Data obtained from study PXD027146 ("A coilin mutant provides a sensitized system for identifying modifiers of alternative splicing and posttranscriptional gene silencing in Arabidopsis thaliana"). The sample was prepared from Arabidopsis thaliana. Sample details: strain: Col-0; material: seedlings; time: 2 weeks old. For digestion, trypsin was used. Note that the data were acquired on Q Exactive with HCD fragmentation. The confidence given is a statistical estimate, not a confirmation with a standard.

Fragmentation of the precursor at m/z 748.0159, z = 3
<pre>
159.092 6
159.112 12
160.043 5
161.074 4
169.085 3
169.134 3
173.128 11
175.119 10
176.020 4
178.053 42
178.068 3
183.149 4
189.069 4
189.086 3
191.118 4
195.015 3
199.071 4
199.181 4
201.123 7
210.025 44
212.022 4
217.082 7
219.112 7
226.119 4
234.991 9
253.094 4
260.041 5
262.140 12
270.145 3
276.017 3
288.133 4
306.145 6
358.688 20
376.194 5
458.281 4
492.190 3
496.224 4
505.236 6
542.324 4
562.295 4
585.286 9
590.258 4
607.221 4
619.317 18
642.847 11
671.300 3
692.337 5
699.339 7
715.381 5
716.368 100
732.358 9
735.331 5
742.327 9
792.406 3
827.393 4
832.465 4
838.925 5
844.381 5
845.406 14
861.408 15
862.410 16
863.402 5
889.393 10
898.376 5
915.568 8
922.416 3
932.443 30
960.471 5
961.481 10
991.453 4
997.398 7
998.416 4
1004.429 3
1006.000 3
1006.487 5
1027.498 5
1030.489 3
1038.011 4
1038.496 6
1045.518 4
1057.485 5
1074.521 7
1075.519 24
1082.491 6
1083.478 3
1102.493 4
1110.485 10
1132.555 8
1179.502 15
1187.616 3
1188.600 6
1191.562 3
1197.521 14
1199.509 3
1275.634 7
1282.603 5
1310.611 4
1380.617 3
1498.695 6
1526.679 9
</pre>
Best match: GMFDDTRSSISISEPGSQTAR - near certain
Mods: none | Chemical formula: C91H148N28O36S | Mass error: -3.3 ppm | Intensity explained: 38% | Backbone bonds with an ion: 11 of 20 | Precursor neutral mass: 2241.026 Da | Order taken from the database: G1-M2, F3-D5, T6-S9, S17-A20
Assignments: 161.074 is a2, 175.119 is y1, 189.069 is b2, 358.688 is y7^2, 562.295 is y5, 590.258 is b11-18^2, 619.317 is y6, 699.339 is y7-17, 716.368 is y7, 827.393 is y8-18, 838.925 is y16^2, 845.406 is y8, 932.443 is y9, 997.398 is b9, 1027.498 is y19^2, 1045.518 is y10, 1082.491 is a10, 1110.485 is b10, 1132.555 is y11, 1179.502 is b11-18, 1197.521 is b11, 1282.603 is a12, 1310.611 is b12, 1380.617 is b13-17, 1526.679 is b14